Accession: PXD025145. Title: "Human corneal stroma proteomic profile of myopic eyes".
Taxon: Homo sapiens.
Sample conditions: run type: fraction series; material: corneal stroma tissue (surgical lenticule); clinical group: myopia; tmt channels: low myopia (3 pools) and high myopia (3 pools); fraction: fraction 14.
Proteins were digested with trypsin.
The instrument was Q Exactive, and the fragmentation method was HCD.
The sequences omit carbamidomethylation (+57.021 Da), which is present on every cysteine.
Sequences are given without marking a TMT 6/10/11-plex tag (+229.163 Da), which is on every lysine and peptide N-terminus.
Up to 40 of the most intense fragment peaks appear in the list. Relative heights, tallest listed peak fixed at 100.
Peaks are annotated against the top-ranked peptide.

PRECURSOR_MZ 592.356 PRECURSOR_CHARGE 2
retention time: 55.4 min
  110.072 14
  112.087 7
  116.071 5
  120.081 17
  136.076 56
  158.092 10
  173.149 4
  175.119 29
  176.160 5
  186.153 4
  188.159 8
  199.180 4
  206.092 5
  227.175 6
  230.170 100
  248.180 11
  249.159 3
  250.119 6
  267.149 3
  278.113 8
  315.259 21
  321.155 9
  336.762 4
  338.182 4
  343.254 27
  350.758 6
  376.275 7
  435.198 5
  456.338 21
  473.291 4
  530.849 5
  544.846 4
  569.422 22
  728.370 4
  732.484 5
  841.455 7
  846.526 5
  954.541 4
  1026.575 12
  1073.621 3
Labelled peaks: 112.087 is immonium R-NH3; 136.076 is immonium Y; 158.092 is y1-NH3; 175.119 is y1; 199.180 is int. IL-CO; 227.175 is int. IL; 230.170 is whole tag; 250.119 is int. YN-CO; 278.113 is int. YN; 315.259 is a1; 321.155 is y2-NH3; 338.182 is y2; 343.254 is b1; 435.198 is y3-NH3; 456.338 is b2; 569.422 is b3; 728.370 is y5; 732.484 is b4; 841.455 is y6; 846.526 is b5
Best match: IILYNYR (prob. 0.99)
PTMs: only the fixed ones | Share of listed intensity explained: 73% | Backbone bonds with an ion: 6 of 6 | Termini: one end was not made by the enzyme | Stretches of unproven order: none